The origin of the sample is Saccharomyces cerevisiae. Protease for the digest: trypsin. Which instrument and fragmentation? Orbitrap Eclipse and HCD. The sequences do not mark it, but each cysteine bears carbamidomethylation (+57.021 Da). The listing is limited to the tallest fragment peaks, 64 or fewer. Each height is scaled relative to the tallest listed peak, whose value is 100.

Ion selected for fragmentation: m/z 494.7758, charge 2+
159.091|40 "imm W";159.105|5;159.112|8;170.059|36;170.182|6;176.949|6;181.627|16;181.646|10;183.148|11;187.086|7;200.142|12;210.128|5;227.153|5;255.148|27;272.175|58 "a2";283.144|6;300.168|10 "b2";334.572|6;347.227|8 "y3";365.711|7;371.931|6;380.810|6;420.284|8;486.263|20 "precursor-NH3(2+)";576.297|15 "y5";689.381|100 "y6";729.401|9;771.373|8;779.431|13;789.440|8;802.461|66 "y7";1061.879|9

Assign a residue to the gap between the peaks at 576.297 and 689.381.
Gap: 113.084 | Match: leucine or isoleucine (L/I) | Residue mass: 113.084

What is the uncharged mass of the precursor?
By the relation M = (m/z − 1.00728) × 2, M is 987.537 Da.

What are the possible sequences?
WLLNDTVK (very strong)